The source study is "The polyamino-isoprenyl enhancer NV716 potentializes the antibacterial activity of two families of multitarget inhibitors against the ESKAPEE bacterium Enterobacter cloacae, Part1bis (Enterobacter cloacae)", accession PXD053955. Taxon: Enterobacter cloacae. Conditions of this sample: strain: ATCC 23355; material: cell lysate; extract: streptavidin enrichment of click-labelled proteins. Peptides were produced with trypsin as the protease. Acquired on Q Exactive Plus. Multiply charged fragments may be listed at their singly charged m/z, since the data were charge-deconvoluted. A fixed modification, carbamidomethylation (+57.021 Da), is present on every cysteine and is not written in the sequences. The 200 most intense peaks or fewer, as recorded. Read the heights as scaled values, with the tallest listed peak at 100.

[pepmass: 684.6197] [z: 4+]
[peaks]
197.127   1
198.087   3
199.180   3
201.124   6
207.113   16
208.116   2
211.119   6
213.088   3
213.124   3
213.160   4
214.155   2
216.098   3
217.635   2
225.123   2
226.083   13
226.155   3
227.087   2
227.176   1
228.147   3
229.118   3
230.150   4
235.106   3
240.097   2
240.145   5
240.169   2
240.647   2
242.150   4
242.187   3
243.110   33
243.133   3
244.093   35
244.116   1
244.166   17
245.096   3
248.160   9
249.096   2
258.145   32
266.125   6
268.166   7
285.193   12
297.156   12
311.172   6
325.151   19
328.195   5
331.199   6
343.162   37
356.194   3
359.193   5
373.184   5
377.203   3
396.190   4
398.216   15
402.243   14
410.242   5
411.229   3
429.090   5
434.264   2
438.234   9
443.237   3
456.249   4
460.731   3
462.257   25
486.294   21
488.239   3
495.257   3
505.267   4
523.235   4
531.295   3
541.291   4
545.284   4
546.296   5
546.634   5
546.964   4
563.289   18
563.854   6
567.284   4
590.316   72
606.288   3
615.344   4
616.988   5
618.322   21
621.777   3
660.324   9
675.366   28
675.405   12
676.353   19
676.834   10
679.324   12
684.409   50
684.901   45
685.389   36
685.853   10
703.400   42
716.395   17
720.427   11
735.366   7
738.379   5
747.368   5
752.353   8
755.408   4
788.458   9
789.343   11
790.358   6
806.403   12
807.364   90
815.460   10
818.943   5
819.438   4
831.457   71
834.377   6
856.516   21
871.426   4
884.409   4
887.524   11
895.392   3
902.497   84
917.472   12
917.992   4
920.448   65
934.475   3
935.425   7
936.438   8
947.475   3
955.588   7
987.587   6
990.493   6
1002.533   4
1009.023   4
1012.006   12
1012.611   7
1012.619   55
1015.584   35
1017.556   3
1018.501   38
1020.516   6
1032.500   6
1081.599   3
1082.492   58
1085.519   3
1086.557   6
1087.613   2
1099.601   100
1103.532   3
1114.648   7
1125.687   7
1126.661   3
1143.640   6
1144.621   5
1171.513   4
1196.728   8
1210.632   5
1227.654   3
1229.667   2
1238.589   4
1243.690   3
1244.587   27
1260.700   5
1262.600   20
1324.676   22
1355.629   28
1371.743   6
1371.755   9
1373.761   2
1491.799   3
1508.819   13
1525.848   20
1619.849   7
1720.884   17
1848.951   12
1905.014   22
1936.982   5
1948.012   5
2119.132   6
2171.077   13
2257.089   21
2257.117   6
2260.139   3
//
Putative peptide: ARPHQLQAIVEQHQPDVIGLQETK (confidence 99%)
PTMs: none; Mass error: -0.6 ppm; Share of listed intensity explained: 32%; Bond coverage: 19 of 23; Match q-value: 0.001; Source protein: Exodeoxyribonuclease III (xthA, A0A7H8UI27); Measured neutral mass: 2734.450 Da; Order not fixed by the main ion series: A1-R2, P3-H4, G19-L20, T23-K24
Peak identities: {"248.160": "y2", "377.203": "y3", "505.267": "y4", "675.366": "y6", "788.458": "y7", "887.524": "y8", "1002.533": "y9", "1099.601": "y10", "1227.654": "y11", "1720.884": "y15", "1905.014": "y17", "228.147": "b2", "462.257": "b4", "590.316": "b5", "703.400": "b6", "831.457": "b7", "902.497": "b8", "1015.584": "b9", "1114.648": "b10", "1243.690": "b11", "1371.755": "b12", "1508.819": "b13", "818.943": "b14(2+)", "546.296": "b14(3+)", "1848.951": "b16", "616.988": "b16(3+)", "1948.012": "b17", "230.150": "y2-H2O", "359.193": "y3-H2O", "488.239": "y4-NH3", "1081.599": "y10-H2O", "541.291": "y10-H2O(2+)", "1210.632": "y11-NH3", "738.379": "y13-NH3(2+)", "211.119": "b2-NH3", "443.237": "b8-NH3(2+)", "1491.799": "b13-NH3", "1619.849": "b14-NH3", "434.264": "a4", "675.405": "a6", "987.587": "a9", "546.634": "b14(3+) M+1", "546.964": "b14(3+) M+2", "819.438": "b14(2+) M+1"}